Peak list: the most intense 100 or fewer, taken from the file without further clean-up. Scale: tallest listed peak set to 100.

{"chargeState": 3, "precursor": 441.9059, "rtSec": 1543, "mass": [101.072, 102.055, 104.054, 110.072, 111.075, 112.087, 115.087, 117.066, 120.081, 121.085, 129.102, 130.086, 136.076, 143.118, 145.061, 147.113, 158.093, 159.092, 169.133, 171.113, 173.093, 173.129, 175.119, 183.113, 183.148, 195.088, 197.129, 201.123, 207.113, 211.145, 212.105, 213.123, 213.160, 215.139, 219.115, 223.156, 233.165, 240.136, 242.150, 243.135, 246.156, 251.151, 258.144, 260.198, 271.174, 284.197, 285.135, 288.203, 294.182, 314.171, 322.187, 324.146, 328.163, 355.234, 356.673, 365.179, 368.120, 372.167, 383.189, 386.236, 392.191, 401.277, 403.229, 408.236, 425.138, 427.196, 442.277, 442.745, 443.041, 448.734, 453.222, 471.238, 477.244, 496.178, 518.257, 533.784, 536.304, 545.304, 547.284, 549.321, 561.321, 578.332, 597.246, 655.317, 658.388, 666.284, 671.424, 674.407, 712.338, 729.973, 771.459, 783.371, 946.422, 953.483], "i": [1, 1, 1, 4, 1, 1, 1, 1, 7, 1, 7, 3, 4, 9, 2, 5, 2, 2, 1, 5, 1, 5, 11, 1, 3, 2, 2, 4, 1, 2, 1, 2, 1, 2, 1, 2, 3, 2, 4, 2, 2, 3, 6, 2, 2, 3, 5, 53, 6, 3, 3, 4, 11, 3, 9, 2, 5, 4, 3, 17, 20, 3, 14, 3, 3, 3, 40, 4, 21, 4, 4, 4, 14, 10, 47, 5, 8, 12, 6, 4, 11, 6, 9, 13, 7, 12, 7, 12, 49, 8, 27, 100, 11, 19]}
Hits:
  SGLLGIAGHN(deam)DLR 0.99
Calculated monoisotopic mass: 1322.6943 Da | Explained intensity: 55% | Bond coverage: 11 of 12 | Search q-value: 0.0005 | From protein: Probable acetate kinase (PPAR00522_LOCUS19293, A0A7S0VF08) | Position in protein: 282-294 | Neutral mass: 1322.696 Da | Order not shown by the fragments: S1-G2
Ions assigned: 175.119: y1 +R, 288.203: y2 +L, 403.229: y3 +D, 518.257: y4 +N(deam), 655.317: y5 +H, 328.163: y5++, 712.338: y6 +G, 356.673: y6++, 783.371: y7 +A, 392.191: y7++, 448.734: y8++ +I, 953.483: y9 +G, 477.244: y9++, 533.784: y10++ +L, 145.061: b2 +SG, 258.144: b3 +L, 158.093: y1-NH3, 271.174: y2-NH3, 383.189: y7-H2O++, 240.136: b3-H2O, 117.066: a2, 143.118: GL-CO internal, 171.113: GL internal, 195.088: GH internal, 242.150: GIA internal, 284.197: GLL internal, 355.234: LGIA internal, 368.120: HN(deam)D internal, 110.072: imm H, 112.087: imm R-NH3, 111.075: imm H isotope

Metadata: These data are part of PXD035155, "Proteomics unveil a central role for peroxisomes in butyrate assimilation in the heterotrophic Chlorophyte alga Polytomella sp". Taxonomy: Polytomella sp. SAG 198.80. Recorded for this sample: strain: SAG 198.80; material: cells; medium: HBP medium with butyrate (1 gC/L); time: exponential growth phase. Enzyme: trypsin. What were the spectra measured on? Q Exactive HF.